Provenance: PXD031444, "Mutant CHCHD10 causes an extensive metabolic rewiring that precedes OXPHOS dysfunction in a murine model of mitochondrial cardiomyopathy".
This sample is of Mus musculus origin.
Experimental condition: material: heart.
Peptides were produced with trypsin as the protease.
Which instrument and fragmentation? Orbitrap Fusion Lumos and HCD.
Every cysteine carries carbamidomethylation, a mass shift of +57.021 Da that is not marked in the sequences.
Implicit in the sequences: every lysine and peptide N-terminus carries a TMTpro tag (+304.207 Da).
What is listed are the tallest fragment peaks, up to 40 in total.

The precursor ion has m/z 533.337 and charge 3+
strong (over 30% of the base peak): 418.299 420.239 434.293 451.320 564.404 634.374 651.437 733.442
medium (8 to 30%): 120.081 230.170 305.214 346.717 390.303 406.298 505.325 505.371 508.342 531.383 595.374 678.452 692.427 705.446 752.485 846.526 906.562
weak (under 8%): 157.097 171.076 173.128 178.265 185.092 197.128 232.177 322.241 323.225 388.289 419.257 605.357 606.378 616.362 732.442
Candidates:
1. ISEVLTSLK: very likely
Mods: only the fixed ones
Chemical formula: C60[13C]14H130N12[15N]4O21
Monoisotopic mass: 1596.9948 Da
Backbone bonds with an ion: 7 of 8
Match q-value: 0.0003
Organism: Mus musculus
Observed mass: 1596.989 Da
Marked peaks: 451.320 [y1], 564.404 [y2], 651.437 [y3], 752.485 [y4], 418.299 [b1], 634.374 [b3], 733.442 [b4], 846.526 [b5], 434.293 [y1-NH3], 616.362 [b3-H2O], 390.303 [a1], 606.378 [a3], 705.446 [a4], 305.214 [cleaved tag]